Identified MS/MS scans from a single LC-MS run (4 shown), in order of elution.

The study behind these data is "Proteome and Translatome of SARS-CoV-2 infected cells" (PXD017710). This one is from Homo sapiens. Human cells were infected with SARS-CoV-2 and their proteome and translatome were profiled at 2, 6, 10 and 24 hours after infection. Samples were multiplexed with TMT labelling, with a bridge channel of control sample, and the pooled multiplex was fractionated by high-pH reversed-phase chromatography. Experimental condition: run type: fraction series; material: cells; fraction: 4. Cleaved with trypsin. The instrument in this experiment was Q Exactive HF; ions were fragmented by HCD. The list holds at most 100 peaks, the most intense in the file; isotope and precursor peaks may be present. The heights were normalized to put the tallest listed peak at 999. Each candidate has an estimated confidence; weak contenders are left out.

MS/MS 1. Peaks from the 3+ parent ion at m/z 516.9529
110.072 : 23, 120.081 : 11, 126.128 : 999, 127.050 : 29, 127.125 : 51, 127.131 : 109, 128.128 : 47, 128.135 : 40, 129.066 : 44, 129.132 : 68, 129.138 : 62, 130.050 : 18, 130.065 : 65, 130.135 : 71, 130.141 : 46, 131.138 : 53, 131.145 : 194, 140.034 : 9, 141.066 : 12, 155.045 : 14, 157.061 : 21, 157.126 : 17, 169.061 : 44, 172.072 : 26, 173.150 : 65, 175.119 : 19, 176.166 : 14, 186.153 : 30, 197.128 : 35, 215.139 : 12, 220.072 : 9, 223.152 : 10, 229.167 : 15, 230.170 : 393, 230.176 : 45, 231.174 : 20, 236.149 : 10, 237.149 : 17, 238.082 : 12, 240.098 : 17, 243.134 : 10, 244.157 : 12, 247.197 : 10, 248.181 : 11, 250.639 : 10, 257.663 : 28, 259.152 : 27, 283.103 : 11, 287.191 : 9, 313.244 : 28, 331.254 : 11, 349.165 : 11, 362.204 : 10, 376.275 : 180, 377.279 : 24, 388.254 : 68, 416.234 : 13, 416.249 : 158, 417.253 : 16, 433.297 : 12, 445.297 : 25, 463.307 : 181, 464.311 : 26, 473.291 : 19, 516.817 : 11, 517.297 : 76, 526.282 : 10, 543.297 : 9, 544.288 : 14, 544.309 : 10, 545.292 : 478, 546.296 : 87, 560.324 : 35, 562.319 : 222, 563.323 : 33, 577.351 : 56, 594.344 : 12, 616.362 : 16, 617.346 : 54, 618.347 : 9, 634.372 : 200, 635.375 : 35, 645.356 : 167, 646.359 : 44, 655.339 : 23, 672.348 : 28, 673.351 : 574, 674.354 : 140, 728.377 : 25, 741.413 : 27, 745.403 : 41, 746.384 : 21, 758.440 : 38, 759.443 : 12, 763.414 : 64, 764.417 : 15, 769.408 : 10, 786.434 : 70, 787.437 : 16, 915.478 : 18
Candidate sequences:
1) (tmt)-WEQIEGNSK(tmt), 0.99
Ions assigned: 126.128 is reporter, 127.125 is reporter, 127.131 is reporter, 128.128 is reporter, 128.135 is reporter, 129.132 is reporter, 129.138 is reporter, 130.135 is reporter, 130.141 is reporter, 131.138 is reporter, 131.145 is reporter, 172.072 is int(GN), 215.139 is int(IE-CO), 223.152 is y2-H2O 2+, 230.170 is cleaved tag, 231.174 is cleaved tag isotope, 243.134 is int(IE), 376.275 is y1, 377.279 is y1 isotope, 388.254 is a1, 416.249 is b1, 417.253 is b1 isotope, 445.297 is y2-H2O, 463.307 is y2, 464.311 is y2 isotope, 545.292 is b2, 546.296 is b2 isotope, 560.324 is y3-NH3, 577.351 is y3, 616.362 is y4-H2O, 617.346 is y4-NH3, 618.347 is y4-NH3 isotope, 634.372 is y4, 635.375 is y4 isotope, 645.356 is a3, 646.359 is a3 isotope, 655.339 is b3-H2O, 673.351 is b3, 674.354 is b3 isotope, 745.403 is y5-H2O, 746.384 is y5-NH3, 758.440 is a4, 759.443 is a4 isotope, 763.414 is y5, 764.417 is y5 isotope, 769.408 is b4-NH3, 786.434 is b4, 787.437 is b4 isotope, 915.478 is b5

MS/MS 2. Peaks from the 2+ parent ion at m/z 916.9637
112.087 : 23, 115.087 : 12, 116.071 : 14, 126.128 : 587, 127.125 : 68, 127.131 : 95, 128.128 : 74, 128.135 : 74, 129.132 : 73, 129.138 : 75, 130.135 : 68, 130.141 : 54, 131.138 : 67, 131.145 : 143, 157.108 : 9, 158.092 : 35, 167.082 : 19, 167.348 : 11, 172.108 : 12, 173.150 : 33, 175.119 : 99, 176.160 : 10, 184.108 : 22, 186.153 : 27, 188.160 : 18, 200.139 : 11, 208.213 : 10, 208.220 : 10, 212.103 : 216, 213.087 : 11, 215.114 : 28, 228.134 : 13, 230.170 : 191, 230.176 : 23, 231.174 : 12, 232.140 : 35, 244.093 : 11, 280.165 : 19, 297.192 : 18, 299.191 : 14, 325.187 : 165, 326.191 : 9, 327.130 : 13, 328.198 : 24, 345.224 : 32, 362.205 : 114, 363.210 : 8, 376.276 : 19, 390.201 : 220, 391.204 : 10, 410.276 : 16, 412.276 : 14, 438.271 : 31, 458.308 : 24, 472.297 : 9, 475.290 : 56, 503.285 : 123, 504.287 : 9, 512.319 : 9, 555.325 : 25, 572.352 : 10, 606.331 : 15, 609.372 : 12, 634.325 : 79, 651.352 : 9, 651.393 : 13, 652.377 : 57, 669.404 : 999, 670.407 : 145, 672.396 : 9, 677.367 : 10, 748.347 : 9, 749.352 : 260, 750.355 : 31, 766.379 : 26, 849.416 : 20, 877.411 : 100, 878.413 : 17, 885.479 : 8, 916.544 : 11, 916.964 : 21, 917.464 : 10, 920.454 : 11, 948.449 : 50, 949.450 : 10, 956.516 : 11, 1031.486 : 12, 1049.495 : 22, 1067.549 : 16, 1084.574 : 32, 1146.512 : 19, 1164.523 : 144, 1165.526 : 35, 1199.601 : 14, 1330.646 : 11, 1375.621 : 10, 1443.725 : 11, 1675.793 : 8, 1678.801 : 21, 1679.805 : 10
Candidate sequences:
1) (tmt)-C(cam)LMDQATDPNILGR, 0.99
Ions assigned: 112.087 is imm. R-NH3, 126.128 is reporter, 127.125 is reporter, 127.131 is reporter, 128.128 is reporter, 128.135 is reporter, 129.132 is reporter, 129.138 is reporter, 130.135 is reporter, 130.141 is reporter, 131.138 is reporter, 131.145 is reporter, 157.108 is y1-H2O, 158.092 is y1-NH3, 175.119 is y1, 184.108 is int(PN-CO), 200.139 is int(NI-CO), 212.103 is int(PN), 213.087 is int(DP), 215.114 is y2-NH3, 228.134 is int(NI), 230.170 is cleaved tag, 231.174 is cleaved tag isotope, 232.140 is y2, 244.093 is int(DQ), 325.187 is int(PNI), 326.191 is int(PNI) isotope, 327.130 is int(DPN), 328.198 is y3-NH3, 345.224 is y3, 362.205 is a1, 363.210 is a1 isotope, 390.201 is b1, 391.204 is b1 isotope, 438.271 is int(PNIL), 458.308 is y4, 475.290 is a2, 503.285 is b2, 504.287 is b2 isotope, 555.325 is y5-NH3, 572.352 is y5, 606.331 is a3, 634.325 is b3, 652.377 is y6-NH3, 669.404 is y6, 670.407 is y6 isotope, 749.352 is b4, 750.355 is b4 isotope, 849.416 is a5, 877.411 is b5, 878.413 is b5 isotope, 885.479 is y8, 916.964 is prec 2+, 917.464 is prec 2+ isotope, 920.454 is a6, 948.449 is b6, 949.450 is b6 isotope, 956.516 is y9, 1031.486 is b7-H2O, 1049.495 is b7, 1067.549 is y10-NH3, 1084.574 is y10, 1146.512 is b8-H2O, 1164.523 is b8, 1165.526 is b8 isotope, 1199.601 is y11, 1330.646 is y12, 1375.621 is b10, 1443.725 is y13

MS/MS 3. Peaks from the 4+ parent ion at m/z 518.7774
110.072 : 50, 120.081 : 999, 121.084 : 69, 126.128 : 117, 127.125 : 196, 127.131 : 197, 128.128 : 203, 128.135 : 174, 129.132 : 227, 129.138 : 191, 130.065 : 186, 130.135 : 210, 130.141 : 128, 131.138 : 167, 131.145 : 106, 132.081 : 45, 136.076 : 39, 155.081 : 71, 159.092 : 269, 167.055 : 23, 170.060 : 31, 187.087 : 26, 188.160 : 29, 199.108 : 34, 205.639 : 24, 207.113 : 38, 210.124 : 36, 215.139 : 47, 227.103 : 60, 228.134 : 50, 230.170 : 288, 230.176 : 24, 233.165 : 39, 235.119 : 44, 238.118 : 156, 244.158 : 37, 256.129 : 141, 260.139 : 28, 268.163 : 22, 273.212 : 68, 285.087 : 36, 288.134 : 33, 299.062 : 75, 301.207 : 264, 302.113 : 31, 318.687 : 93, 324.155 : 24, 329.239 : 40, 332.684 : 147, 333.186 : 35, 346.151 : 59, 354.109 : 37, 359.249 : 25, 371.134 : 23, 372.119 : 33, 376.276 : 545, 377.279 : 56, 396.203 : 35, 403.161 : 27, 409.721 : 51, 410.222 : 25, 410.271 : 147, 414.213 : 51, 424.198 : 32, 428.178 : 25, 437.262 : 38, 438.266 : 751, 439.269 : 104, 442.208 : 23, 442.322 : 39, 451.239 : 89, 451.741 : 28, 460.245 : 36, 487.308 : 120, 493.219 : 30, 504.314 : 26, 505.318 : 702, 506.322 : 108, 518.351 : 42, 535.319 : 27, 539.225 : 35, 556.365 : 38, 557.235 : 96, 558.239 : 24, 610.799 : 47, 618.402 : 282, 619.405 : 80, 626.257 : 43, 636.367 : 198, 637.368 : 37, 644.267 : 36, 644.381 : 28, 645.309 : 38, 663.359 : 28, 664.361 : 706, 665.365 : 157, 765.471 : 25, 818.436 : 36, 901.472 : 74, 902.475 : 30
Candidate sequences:
1) (tmt)-AHPEPGTWDSFLEK(tmt), 0.99
Ions assigned: 110.072 is imm. H, 120.081 is imm. F, 121.084 is imm. F isotope, 126.128 is reporter, 127.125 is reporter, 127.131 is reporter, 128.128 is reporter, 128.135 is reporter, 129.132 is reporter, 129.138 is reporter, 130.135 is reporter, 130.141 is reporter, 131.138 is reporter, 131.145 is reporter, 155.081 is int(PG), 159.092 is imm. W, 199.108 is int(PE-CO), 227.103 is int(PE), 230.170 is cleaved tag, 235.119 is int(HP), 238.118 is int(PGT-H2O), 244.158 is y2-H2O 2+, 256.129 is int(PGT), 260.139 is int(TW-CO), 268.163 is b3 2+, 273.212 is a1, 288.134 is int(TW), 301.207 is b1, 302.113 is int(WD), 324.155 is int(PEP), 332.684 is b4 2+, 333.186 is b4 2+ isotope, 359.249 is y1-NH3, 376.276 is y1, 377.279 is y1 isotope, 403.161 is int(TWD), 409.721 is b6 2+, 410.222 is b6 2+ isotope, 410.271 is a2, 438.266 is b2, 439.269 is b2 isotope, 442.208 is int(PGTW), 451.239 is b7-H2O 2+, 451.741 is b7-H2O 2+ isotope, 460.245 is b7 2+, 487.308 is y2-H2O, 505.318 is y2, 506.322 is y2 isotope, 535.319 is b3, 557.235 is int(PGTWD), 558.239 is int(PGTWD) isotope, 610.799 is b9 2+, 618.402 is y3, 619.405 is y3 isotope, 636.367 is a4, 637.368 is a4 isotope, 644.267 is int(PGTWDS), 645.309 is b10-H2O 2+, 664.361 is b4, 665.365 is b4 isotope, 765.471 is y4, 818.436 is b6, 901.472 is b7-H2O, 902.475 is b7-H2O isotope

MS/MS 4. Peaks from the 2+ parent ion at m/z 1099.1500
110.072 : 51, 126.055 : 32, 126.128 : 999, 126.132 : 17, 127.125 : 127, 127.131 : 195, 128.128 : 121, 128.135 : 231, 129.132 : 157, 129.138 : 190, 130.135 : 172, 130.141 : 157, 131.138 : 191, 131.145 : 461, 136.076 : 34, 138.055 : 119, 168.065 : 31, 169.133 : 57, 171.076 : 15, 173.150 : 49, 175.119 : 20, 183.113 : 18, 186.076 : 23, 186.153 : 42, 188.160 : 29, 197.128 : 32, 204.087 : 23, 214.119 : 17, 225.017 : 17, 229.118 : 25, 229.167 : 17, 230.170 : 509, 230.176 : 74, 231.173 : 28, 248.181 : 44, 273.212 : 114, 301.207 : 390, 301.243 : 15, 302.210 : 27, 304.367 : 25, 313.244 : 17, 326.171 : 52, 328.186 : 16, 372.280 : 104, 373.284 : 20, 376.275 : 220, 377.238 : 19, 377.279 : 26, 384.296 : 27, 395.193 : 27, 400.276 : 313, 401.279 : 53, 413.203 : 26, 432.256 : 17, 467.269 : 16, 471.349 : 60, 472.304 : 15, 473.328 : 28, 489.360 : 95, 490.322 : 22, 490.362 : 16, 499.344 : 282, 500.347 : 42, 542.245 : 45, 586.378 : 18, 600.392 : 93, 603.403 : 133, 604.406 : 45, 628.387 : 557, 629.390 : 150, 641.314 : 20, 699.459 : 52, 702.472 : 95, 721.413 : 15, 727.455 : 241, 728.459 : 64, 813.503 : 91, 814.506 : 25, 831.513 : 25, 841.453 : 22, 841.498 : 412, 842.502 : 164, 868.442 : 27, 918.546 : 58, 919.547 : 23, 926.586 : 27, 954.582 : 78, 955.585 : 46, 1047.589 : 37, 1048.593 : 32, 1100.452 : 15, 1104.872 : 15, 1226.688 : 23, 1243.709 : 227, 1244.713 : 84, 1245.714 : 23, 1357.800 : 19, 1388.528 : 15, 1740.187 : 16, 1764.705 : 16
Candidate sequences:
1) (tmt)-AVVEVNIPVESEVNLK(tmt), 0.99
Ions assigned: 126.128 is reporter, 126.132 is reporter, 127.125 is reporter, 127.131 is reporter, 128.128 is reporter, 128.135 is reporter, 129.132 is reporter, 129.138 is reporter, 130.135 is reporter, 130.141 is reporter, 131.138 is reporter, 131.145 is reporter, 169.133 is int(PV-CO), 197.128 is int(PV), 214.119 is int(VN), 229.118 is int(VE), 230.170 is cleaved tag, 231.173 is cleaved tag isotope, 273.212 is a1, 301.207 is b1, 302.210 is b1 isotope, 326.171 is int(PVE), 328.186 is int(VVE), 372.280 is a2, 373.284 is a2 isotope, 376.275 is y1, 377.279 is y1 isotope, 400.276 is b2, 401.279 is b2 isotope, 413.203 is int(PVES), 471.349 is a3, 489.360 is y2, 490.362 is y2 isotope, 499.344 is b3, 500.347 is b3 isotope, 542.245 is int(PVESE), 586.378 is y3-NH3, 600.392 is a4, 603.403 is y3, 604.406 is y3 isotope, 628.387 is b4, 629.390 is b4 isotope, 641.314 is int(PVESEV), 699.459 is a5, 702.472 is y4, 727.455 is b5, 728.459 is b5 isotope, 813.503 is y5-H2O, 814.506 is y5-H2O isotope, 831.513 is y5, 841.498 is b6, 842.502 is b6 isotope, 918.546 is y6, 919.547 is y6 isotope, 926.586 is a7, 954.582 is b7, 955.585 is b7 isotope, 1047.589 is y7, 1048.593 is y7 isotope, 1226.688 is y9-NH3, 1243.709 is y9, 1244.713 is y9 isotope, 1245.714 is y9 2nd isotope